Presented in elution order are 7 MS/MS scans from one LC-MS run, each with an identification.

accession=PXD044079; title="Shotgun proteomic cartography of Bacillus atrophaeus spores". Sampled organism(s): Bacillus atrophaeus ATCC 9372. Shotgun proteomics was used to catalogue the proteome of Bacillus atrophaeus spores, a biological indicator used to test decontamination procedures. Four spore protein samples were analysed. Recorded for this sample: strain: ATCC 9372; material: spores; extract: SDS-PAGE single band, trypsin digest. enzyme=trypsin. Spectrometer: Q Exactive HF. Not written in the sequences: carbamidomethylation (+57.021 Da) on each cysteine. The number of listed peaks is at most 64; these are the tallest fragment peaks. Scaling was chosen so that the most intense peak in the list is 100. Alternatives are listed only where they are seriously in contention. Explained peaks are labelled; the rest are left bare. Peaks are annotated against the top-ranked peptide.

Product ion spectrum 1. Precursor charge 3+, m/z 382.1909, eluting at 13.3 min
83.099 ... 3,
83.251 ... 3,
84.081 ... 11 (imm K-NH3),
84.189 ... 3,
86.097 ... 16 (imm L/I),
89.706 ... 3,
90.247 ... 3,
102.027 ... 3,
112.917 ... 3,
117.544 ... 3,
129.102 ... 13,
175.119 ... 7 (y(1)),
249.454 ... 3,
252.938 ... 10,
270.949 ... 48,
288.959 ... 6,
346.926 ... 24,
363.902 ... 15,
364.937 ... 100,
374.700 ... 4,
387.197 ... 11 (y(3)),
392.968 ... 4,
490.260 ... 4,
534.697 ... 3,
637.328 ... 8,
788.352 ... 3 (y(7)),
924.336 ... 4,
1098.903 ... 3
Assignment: IDKESANPDR
Match probability: 90%
Close rivals: none
Molecular formula: C46H77N15O19 | Theoretical neutral mass: 1143.5520 Da | Bonds covered: 3 of 9

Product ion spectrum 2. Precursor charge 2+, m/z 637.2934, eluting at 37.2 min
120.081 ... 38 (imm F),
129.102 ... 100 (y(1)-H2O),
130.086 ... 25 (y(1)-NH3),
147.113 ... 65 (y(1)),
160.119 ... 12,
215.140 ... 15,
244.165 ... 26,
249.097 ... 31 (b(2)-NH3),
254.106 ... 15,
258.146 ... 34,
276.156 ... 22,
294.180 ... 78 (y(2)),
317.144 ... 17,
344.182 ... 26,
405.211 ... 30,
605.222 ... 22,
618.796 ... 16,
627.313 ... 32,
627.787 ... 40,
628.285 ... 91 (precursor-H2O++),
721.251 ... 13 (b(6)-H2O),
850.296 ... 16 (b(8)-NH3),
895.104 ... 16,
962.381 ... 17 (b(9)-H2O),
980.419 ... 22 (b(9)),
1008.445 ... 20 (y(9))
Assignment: QHNEDDAGIFK
Match probability: 90%
Close rivals: none
Molecular formula: C54H80N16O20 | Theoretical neutral mass: 1272.5735 Da | Bonds covered: 3 of 10

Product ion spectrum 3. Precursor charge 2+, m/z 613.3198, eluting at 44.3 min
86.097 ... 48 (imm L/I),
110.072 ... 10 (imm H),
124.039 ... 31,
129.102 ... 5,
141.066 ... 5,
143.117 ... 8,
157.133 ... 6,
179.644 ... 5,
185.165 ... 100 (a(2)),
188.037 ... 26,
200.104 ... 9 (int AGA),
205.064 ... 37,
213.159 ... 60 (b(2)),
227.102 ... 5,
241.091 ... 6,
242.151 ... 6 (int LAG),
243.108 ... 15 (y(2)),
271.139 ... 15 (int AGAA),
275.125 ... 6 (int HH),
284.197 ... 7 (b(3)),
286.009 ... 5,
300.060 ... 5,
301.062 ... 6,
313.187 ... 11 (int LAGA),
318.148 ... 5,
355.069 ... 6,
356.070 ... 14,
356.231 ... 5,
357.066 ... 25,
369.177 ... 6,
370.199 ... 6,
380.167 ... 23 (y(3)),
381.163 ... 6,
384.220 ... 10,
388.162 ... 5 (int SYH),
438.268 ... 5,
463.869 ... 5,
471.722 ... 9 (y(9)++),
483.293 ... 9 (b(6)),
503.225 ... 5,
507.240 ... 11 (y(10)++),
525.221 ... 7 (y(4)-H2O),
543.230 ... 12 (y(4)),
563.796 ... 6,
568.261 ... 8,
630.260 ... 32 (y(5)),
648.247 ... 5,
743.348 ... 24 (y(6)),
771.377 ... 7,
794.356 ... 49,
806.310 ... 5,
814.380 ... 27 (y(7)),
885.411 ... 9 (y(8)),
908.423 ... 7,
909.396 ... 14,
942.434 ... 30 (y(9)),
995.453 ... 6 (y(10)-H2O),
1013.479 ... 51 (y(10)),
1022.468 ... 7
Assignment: VLAGAAISYHHS
Match probability: 99%
Close rivals: none
Molecular formula: C55H84N16O16 | Theoretical neutral mass: 1224.6251 Da | Bonds covered: 9 of 11
Likely co-fragmented peptide: GM[+15.9949]LDPEYEEK [z=2] - b(2) at 205.06; b(3) at 318.15; y(4) at 568.26; y(6) at 794.36; y(8) at 1022.47

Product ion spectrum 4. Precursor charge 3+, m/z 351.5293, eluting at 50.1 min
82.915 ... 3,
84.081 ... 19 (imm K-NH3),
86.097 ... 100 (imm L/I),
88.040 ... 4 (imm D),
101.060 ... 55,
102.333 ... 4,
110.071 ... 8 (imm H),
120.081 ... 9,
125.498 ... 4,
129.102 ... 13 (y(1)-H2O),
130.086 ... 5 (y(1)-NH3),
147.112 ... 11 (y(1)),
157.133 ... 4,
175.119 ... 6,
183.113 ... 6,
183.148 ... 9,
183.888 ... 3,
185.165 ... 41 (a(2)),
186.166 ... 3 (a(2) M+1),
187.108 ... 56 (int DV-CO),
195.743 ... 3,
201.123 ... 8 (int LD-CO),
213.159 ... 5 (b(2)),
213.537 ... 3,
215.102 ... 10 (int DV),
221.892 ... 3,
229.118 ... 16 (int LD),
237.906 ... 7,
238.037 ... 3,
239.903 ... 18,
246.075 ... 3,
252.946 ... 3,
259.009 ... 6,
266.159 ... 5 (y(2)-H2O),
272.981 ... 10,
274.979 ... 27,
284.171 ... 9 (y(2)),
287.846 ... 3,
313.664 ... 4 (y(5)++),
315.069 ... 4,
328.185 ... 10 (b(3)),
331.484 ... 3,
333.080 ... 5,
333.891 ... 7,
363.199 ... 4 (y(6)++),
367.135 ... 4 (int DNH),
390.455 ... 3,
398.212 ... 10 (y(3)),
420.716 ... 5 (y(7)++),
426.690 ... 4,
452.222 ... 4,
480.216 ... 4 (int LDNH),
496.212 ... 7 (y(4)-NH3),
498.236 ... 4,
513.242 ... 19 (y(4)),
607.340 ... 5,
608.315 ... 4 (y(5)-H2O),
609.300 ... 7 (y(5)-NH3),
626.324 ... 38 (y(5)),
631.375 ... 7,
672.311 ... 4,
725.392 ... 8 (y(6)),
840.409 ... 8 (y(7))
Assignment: VLDVLDNHK
Match probability: 99%
Close rivals: none
Molecular formula: C46H77N13O15 | Theoretical neutral mass: 1051.5662 Da | Bonds covered: 7 of 8

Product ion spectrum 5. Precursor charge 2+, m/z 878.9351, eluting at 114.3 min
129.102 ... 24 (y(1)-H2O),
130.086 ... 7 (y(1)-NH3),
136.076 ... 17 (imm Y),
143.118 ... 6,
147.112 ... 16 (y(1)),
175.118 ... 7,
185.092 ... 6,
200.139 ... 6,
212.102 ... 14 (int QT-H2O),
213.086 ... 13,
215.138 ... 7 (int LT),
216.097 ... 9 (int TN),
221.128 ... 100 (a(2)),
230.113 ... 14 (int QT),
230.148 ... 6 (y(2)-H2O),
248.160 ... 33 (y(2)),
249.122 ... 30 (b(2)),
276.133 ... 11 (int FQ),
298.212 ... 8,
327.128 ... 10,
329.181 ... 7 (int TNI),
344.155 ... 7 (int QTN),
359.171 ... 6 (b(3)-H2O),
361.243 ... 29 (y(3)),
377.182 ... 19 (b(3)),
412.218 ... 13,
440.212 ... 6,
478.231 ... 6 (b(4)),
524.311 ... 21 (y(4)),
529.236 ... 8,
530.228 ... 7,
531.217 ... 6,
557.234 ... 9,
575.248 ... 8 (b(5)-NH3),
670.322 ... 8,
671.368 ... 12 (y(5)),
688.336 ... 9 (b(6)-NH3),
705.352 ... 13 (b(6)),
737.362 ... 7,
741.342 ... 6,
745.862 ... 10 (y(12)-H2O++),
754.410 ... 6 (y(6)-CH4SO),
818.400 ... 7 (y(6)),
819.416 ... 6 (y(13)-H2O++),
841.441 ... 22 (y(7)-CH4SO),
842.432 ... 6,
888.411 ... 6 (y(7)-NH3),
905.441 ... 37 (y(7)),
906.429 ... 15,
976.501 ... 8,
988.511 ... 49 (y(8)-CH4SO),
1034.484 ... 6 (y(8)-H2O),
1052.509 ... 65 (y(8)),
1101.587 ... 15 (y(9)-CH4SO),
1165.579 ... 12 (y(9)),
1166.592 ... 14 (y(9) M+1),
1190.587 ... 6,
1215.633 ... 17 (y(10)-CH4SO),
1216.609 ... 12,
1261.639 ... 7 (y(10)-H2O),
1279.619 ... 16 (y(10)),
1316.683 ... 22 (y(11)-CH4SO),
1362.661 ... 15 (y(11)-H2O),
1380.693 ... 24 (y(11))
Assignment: TFQTNIFSM[+15.9949]FYLTK
Match probability: 99%
Close rivals: none
Molecular formula: C83H121N17O23S | Theoretical neutral mass: 1755.8542 Da | Bonds covered: 12 of 13

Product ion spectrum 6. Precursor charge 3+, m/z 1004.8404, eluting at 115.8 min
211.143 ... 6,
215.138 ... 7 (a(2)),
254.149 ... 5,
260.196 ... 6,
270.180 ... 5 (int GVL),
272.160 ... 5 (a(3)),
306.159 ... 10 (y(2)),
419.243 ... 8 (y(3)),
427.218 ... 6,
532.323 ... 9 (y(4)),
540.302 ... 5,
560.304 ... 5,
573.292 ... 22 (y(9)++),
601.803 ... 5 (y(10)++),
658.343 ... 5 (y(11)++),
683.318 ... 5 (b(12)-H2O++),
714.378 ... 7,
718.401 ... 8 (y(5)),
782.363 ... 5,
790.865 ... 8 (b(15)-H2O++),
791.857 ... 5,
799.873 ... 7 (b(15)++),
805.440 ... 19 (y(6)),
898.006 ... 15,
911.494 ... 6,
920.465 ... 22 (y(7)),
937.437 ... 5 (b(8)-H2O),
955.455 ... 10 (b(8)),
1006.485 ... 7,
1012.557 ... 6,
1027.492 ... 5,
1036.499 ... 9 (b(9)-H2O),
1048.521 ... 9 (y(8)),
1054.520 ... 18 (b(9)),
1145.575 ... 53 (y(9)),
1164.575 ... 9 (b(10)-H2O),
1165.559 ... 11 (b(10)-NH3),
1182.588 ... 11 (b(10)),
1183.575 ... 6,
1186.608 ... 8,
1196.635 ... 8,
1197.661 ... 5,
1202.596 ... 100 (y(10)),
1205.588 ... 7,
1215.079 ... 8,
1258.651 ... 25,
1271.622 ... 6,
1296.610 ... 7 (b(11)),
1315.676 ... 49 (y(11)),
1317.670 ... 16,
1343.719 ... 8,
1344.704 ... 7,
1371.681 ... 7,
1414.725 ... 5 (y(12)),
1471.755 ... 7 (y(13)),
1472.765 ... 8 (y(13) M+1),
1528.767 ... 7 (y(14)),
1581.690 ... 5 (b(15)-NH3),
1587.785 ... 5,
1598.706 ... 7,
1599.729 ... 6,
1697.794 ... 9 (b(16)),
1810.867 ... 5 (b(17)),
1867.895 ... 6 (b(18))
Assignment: ELGEELHFVQNSTGGVLGPQDSWLLMR
Match probability: 90%
Close rivals: none
Molecular formula: C133H206N36O42S | Theoretical neutral mass: 3011.4811 Da | Bonds covered: 17 of 26

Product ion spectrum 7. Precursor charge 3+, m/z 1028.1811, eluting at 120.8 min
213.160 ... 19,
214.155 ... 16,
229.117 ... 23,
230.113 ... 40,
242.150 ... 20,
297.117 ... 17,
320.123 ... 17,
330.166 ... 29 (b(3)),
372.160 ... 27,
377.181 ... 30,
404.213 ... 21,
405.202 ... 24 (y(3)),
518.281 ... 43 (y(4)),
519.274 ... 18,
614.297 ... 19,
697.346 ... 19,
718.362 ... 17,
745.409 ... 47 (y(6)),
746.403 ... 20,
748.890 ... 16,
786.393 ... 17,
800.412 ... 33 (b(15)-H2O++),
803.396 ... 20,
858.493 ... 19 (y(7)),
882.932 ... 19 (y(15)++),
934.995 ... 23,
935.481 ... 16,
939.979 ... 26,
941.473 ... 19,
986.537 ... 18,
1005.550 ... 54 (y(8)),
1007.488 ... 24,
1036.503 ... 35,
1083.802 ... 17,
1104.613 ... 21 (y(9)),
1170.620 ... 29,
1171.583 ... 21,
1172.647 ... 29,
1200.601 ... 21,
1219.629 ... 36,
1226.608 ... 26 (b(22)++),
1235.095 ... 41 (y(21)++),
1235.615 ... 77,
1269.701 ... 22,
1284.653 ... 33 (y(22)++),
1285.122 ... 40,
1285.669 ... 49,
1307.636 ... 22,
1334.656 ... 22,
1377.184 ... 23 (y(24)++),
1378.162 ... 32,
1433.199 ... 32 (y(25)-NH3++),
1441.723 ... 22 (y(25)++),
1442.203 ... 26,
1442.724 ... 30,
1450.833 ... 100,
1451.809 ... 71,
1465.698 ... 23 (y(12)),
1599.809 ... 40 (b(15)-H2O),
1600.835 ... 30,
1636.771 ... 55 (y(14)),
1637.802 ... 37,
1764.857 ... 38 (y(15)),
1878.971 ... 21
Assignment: SLEGQVESFEVIKGNMDDVFINIIEEK
Match probability: 99%
Close rivals: none
Molecular formula: C136H216N32O47S | Theoretical neutral mass: 3081.5216 Da | Bonds covered: 14 of 26